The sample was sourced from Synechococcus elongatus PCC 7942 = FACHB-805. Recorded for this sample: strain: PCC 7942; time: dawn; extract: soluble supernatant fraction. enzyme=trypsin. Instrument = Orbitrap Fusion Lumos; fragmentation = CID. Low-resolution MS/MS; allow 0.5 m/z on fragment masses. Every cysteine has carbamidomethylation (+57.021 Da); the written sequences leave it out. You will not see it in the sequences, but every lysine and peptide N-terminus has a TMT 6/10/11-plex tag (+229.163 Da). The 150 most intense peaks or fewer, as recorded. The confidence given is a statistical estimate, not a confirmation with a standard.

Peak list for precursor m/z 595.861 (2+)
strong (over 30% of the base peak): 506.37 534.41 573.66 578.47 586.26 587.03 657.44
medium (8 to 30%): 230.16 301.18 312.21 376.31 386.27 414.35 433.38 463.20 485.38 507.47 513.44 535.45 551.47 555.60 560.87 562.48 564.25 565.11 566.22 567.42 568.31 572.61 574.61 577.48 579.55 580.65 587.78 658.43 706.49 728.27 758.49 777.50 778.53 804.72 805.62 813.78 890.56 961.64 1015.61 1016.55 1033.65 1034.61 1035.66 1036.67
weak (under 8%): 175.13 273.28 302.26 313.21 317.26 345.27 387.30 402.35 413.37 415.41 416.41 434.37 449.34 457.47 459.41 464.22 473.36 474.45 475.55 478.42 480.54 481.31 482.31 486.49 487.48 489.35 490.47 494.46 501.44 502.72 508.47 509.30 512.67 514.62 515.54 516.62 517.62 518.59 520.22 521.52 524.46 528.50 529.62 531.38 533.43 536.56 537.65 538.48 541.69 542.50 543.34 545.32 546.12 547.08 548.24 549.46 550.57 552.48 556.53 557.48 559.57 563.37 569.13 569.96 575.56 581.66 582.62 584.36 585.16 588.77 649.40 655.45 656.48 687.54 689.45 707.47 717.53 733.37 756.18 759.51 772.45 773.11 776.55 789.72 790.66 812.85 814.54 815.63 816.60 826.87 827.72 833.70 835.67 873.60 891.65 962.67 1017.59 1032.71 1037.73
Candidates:
* AIAGDASK (99%)
Modifications: only the fixed ones
Molecular formula: C46[13C]8H93N11[15N]2O16
Calculated monoisotopic mass: 1189.7072 Da
Bonds covered: 6 of 7
Precursor neutral mass: 1189.707 Da
Residues whose order the peaks leave open: A6-S7
Ions assigned:
- 376.31: y1
- 534.41: y3
- 649.40: y4
- 706.49: y5
- 777.50: y6
- 890.56: y7
- 301.18: b1
- 414.35: b2
- 485.38: b3
- 542.50: b4
- 657.44: b5
- 689.45: y5-NH3
- 273.28: a1
- 386.27: a2
- 457.47: a3
- 587.03: precursor-H2O++
- 415.41: b2 13C
- 486.49: b3 13C
- 535.45: y3 13C
- 658.43: b5 13C
- 707.47: y5 13C
- 778.53: y6 13C
- 891.65: y7 13C